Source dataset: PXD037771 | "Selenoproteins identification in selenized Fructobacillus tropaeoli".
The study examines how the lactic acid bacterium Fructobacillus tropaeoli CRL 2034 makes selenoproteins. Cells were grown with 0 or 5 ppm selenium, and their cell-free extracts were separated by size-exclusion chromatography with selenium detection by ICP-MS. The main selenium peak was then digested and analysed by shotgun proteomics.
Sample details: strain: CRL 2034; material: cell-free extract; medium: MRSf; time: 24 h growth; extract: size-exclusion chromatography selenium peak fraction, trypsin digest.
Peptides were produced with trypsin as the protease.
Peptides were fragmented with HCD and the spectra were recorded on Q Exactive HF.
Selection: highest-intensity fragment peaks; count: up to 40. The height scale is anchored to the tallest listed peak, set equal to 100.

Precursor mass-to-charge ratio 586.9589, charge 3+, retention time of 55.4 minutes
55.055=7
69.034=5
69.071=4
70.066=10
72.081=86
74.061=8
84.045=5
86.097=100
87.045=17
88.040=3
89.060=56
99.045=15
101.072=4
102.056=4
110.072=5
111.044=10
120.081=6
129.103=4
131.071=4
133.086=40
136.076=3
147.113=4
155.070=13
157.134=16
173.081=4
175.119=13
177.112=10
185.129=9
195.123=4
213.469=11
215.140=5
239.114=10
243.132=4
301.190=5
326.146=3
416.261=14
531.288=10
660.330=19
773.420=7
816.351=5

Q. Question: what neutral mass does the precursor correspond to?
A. 1757.855 Da, calculated as (m/z − 1.00728) × 3.

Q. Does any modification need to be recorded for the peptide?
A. No, none.

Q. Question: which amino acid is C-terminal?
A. Arginine, R.

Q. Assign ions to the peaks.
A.
175.119,y1
416.261,y3
531.288,y4
660.330,y5
773.420,y6
239.114,b2
326.146,b3
816.351,b7
74.061,a1
157.134,int. AI-CO
185.129,int. AI
215.140,int. IE-CO
243.132,int. IE
72.081,Imm-V
84.045,Imm-E-H2O
86.097,Imm-L/I
88.040,Imm-D
101.072,Imm-Q
102.056,Imm-E
110.072,Imm-H
120.081,Imm-F

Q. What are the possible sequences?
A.
* THSFLDDVAIEDLQR [99%]

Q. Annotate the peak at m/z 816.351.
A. Peak m/z 816.351 -> b7: the first 7 residues (THSFLDD), charge 1+.

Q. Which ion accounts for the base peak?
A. The peak at m/z 86.097 comes from Imm-L/I, that is, the immonium ion of leucine or isoleucine.